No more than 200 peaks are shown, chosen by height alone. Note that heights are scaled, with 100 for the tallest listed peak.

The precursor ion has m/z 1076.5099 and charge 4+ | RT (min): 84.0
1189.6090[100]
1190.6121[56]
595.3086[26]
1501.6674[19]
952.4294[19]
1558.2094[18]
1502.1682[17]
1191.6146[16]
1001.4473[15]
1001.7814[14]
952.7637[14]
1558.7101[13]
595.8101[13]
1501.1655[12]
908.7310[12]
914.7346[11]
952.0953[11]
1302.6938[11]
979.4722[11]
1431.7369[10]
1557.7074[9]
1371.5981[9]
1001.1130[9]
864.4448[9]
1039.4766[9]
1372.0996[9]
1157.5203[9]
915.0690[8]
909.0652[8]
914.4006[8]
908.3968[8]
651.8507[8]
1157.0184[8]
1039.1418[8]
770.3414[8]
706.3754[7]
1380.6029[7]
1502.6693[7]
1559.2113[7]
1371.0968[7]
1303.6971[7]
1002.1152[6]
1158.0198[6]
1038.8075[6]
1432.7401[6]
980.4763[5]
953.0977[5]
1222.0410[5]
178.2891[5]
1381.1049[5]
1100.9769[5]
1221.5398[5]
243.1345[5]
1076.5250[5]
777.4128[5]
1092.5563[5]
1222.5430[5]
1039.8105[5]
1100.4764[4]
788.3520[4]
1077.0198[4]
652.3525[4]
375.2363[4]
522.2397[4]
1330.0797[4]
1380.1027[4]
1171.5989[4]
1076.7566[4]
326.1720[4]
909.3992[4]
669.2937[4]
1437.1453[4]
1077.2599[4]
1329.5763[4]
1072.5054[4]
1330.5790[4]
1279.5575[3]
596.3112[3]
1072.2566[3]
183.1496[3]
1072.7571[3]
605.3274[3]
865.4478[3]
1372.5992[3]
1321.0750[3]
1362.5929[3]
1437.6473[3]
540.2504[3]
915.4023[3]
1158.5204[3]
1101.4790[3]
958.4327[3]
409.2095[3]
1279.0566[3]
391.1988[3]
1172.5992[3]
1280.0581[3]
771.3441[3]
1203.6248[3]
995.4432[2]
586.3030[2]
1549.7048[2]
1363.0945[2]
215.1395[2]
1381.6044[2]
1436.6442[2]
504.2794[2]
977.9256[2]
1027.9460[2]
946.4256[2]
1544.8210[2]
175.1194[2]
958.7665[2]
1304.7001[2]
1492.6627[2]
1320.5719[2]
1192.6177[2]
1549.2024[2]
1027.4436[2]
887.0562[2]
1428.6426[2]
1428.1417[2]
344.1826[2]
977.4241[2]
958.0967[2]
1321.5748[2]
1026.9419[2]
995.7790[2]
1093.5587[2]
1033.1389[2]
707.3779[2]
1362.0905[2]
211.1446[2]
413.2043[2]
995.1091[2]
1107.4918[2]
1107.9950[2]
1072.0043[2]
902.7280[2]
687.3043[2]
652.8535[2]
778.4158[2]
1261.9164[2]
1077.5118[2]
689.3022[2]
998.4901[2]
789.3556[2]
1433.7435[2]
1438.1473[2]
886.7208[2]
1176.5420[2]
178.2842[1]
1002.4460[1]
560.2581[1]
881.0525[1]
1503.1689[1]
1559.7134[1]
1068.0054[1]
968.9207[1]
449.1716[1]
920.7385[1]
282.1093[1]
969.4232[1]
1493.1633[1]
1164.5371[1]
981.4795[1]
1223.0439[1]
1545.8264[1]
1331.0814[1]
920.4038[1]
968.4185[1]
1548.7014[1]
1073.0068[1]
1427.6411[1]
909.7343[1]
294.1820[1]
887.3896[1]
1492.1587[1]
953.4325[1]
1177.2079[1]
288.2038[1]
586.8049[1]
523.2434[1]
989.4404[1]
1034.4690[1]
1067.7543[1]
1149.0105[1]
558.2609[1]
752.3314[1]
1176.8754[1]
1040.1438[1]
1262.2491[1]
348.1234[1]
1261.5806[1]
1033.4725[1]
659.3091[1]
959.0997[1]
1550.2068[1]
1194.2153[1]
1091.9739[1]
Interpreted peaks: no ion series assigned
Possible identities: none found
Measured neutral mass: 4302.010 Da

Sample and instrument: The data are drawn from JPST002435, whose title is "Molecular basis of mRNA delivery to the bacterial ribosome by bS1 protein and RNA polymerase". The sample was obtained from Escherichia coli. Sample details: fraction: peptide SEC fraction 5. The digestion used trypsin. Spectra from Orbitrap Fusion Lumos, fragmentation method HCD.